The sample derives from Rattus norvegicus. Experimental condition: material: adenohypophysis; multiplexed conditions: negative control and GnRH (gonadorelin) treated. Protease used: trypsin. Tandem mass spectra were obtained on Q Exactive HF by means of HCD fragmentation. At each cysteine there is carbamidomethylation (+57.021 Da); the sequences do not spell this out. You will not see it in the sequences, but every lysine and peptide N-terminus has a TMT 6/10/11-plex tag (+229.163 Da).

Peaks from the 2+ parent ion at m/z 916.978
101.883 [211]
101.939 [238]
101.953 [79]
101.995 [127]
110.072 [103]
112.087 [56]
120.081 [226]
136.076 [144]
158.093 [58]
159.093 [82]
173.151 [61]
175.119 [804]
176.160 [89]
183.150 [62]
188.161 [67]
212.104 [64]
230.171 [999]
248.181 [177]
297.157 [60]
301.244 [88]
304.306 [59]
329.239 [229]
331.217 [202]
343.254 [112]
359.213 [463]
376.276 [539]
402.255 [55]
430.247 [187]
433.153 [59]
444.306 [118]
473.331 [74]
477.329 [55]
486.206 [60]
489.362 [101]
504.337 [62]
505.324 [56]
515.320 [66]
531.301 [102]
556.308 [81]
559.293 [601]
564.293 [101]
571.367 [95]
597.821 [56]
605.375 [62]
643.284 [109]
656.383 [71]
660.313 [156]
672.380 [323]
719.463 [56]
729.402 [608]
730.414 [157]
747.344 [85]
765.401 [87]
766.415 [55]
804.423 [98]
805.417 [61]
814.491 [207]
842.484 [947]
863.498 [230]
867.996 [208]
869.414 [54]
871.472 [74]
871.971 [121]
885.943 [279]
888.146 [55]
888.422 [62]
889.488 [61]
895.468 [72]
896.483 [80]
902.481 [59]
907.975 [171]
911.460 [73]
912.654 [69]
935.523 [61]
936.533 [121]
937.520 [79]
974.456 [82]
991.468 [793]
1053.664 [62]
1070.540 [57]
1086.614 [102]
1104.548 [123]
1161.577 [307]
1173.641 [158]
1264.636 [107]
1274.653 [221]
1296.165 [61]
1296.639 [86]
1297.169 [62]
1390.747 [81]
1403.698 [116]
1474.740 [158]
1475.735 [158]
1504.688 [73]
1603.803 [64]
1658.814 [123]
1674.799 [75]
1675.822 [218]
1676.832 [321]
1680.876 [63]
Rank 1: EAELGLPFSPLCDR (confidence 0.99)
Elemental formula: C78[13C]4H130N19[15N]O25S; Calculated mass: 1831.9341 Da; Intensity explained: 55%; Bond coverage: 9 of 13; Neutral mass: 1831.941 Da; Residues whose order the peaks leave open: P7-F8, P10-D13
Interpreted peaks: y1 at 175.119, y5 at 660.313, y6 at 747.344, y8 at 991.468, y9 at 1104.548, y10 at 1161.577, y11 at 1274.653, y12 at 1403.698, y13 at 1474.740, b1 at 359.213, b2 at 430.247, b3 at 559.293, b4 at 672.380, b5 at 729.402, b6 at 842.484, b8 at 1086.614, b9 at 1173.641, b13 at 1658.814, y1-17 at 158.093, y3-17 at 433.153, y5-17 at 643.284, y8-17 at 974.456, a1 at 331.217, a2 at 402.255, a3 at 531.301, a6 at 814.491, parent-18(2+) at 907.975, R-17 immonium at 112.087, F immonium at 120.081, intact tag at 230.171, y13 iso1 at 1475.735